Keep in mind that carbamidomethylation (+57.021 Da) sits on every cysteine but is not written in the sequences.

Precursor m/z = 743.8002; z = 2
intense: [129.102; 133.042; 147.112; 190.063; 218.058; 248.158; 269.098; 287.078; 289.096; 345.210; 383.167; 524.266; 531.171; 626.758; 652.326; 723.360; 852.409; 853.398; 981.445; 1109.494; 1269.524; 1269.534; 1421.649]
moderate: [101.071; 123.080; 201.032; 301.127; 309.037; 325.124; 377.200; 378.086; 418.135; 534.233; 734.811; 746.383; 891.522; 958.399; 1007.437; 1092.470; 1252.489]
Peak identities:
* 101.071 = immonium Q
* 129.102 = y1-H2O
* 133.042 = immonium C(cam)
* 147.112 = y1
* 190.063 = a2
* 218.058 = b2
* 248.158 = y2
* 289.096 = internal CQ
* 377.200 = y3
* 378.086 = b3
* 418.135 = internal CQE
* 524.266 = y4
* 626.758 = y10-NH3^2
* 652.326 = y5
* 723.360 = y6
* 852.409 = y7
* 981.445 = y8
* 1092.470 = y9-NH3
* 1109.494 = y9
* 1269.534 = y10
Candidate sequences:
1. GCCQEEAQFETK: very high
Mods: only the fixed ones
Elemental formula: C59H91N17O24S2
Calculated mass: 1485.5864 Da
Backbone bonds with an ion: 10 of 11
Measured neutral mass: 1485.586 Da
Residues the ladder does not order: G1-C2

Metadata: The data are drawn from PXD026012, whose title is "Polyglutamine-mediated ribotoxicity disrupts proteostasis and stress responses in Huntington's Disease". The study's record names Homo sapiens and Mus musculus. Conditions of this sample: method: HCD, Orbitrap MS/MS peak list (MaxQuant). Peptides were produced with trypsin as the protease. Multiply charged fragments may be listed at their singly charged m/z, since the data were charge-deconvoluted.